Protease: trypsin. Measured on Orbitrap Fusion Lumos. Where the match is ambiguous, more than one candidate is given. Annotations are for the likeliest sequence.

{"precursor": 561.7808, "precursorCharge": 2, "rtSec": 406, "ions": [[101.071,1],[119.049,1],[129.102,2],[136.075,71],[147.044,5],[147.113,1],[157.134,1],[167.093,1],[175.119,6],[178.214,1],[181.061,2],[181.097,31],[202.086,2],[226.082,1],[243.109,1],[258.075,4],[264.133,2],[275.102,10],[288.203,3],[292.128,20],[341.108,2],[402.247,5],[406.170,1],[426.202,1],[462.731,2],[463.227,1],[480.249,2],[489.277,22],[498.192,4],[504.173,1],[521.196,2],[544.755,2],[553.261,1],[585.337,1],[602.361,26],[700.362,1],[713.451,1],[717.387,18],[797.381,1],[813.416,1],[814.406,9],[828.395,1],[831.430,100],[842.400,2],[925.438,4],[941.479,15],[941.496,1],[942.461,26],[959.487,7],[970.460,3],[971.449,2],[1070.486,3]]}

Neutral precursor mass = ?
1121.547 Da, obtained as 2 × (m/z − 1.00728).

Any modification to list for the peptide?
No modifications to list.

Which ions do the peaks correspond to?
175.12: y1
288.20: y2
402.25: y3
489.28: y4
602.36: y5
717.39: y6
831.43: y7
959.49: y8
480.25: y8²⁺
292.13: b2
406.17: b3
521.20: b4
585.34: y5-NH3
700.36: y6-NH3
813.42: y7-H2O
814.41: y7-NH3
941.48: y8-H2O
942.46: y8-NH3
275.10: b2-NH3
504.17: b4-NH3
264.13: a2
553.26: p-NH3²⁺
243.11: QN internal
101.07: Imm-Q
136.08: Imm-Y

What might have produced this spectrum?
* YQNDLSNLR: 99%

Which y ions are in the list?
y1, y2, y3, y4, y5, y6, y7 and y8.